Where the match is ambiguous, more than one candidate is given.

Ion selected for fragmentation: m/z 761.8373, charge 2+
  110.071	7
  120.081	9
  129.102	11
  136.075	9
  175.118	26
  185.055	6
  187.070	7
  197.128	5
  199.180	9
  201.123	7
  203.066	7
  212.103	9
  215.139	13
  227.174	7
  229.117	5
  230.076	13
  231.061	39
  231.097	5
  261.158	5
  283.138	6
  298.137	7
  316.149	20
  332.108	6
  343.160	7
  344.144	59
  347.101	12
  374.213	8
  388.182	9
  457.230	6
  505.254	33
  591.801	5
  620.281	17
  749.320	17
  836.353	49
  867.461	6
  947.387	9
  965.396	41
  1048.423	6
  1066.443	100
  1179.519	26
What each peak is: 175.12 is y1 +R, 374.21 is y3 +AQ, 505.25 is y4 +M, 620.28 is y5 +D, 749.32 is y6 +E, 836.35 is y7 +S, 965.40 is y8 +E, 1066.44 is y9 +T, 1179.52 is y10 +L, 231.06 is b2 +DD, 344.14 is b3 +L, 457.23 is b4 +L, 947.39 is y8-H2O, 1048.42 is y9-H2O, 203.07 is a2, 316.15 is a3, 197.13 is LT-H2O internal, 199.18 is LL-CO internal, 201.12 is DL-CO internal, 215.14 is LT internal, 227.17 is LL internal, 229.12 is DL internal, 231.10 is TE internal, 332.11 is SED internal
Ranking:
1. DDLLTESEDMAQR | almost certain
Chemical formula: C60H99N17O27S | Matched intensity: 80% | Protein: Dynamin-1-like protein (DNM1L, O00429) | Position in protein: 697-709 | Order taken from the database: A11-Q12

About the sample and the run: The sample material stems from Homo sapiens. The sample: clinical group: rheumatoid arthritis; material: CD14+ monocytes; treatment: tocilizumab; time: 4 months; method: LC-MS/MS Q Exactive. These are HCD spectra.